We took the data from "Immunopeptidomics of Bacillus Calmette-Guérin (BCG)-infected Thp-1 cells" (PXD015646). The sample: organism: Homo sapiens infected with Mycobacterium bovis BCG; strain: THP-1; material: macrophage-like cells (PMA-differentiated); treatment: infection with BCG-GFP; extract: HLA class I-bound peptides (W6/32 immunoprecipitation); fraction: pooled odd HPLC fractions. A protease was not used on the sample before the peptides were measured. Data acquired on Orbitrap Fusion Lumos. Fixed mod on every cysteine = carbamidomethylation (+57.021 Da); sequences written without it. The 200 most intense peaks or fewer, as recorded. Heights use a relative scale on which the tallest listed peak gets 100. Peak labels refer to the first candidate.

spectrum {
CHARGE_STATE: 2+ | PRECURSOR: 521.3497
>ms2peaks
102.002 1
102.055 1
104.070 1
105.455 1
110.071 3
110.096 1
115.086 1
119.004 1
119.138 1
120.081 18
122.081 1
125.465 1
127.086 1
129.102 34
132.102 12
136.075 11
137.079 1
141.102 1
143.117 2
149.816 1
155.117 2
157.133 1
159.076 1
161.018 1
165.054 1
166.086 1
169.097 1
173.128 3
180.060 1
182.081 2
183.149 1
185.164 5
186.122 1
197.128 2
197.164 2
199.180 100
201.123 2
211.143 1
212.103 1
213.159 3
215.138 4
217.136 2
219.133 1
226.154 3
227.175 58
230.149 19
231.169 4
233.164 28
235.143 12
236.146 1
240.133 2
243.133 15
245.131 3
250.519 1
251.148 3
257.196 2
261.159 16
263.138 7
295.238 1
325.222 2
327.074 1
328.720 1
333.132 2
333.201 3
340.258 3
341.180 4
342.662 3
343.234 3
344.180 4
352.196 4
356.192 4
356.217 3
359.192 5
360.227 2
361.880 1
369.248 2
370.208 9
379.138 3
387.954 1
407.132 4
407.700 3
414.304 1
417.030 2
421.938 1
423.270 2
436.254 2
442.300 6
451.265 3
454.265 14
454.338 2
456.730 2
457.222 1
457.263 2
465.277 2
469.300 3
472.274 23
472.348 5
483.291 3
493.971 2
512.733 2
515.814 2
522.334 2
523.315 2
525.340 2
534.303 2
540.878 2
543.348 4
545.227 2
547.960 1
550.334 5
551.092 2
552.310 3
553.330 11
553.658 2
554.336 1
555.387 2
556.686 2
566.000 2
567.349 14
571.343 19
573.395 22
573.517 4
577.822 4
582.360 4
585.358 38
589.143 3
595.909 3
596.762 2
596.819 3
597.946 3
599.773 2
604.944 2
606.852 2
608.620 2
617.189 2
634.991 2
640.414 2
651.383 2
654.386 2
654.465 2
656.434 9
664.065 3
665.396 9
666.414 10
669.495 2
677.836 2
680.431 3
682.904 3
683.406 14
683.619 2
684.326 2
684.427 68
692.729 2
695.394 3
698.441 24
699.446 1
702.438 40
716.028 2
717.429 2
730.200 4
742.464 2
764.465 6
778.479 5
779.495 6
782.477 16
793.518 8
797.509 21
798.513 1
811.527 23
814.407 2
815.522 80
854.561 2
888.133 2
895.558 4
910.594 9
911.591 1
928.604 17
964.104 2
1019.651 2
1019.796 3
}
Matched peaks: 132.102 = y1 +L, 231.169 = y2 +V, 472.348 = y4 +KL, 573.395 = y5 +T, 702.438 = y6 +E, 815.522 = y7 +I, 928.604 = y8 +L, 227.175 = b2 +IL, 340.258 = b3 +I, 469.300 = b4 +E, 698.441 = b6 +TK, 811.527 = b7 +L, 910.594 = b8 +V, 213.159 = y2-H2O, 454.338 = y4-H2O, 555.387 = y5-H2O, 684.427 = y6-H2O, 797.509 = y7-H2O, 680.431 = b6-H2O, 793.518 = b7-H2O, 199.180 = a2, 215.138 = int. IE-CO, 230.149 = int. TK, 243.133 = int. IE, 325.222 = int. TKL-H2O, 341.180 = int. ETK-H2O, 343.234 = int. TKL, 344.180 = int. IET, 356.217 = int. LIE, 359.192 = int. ETK, 442.300 = int. TKLV, 457.263 = int. LIET, 472.274 = int. IETK, 102.055 = Imm-E, 699.446 = b6 isotope, 798.513 = y7-H2O isotope, 911.591 = b8 isotope
Suggested sequence: ILIETKLVL (prob. 99%)
Modified residues: none
Formula: C50H92N10O13
Theoretical neutral mass: 1040.6845 Da
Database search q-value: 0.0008
From protein: Inositol 1,4,5-trisphosphate-gated calcium channel ITPR1 (ITPR1, Q14643)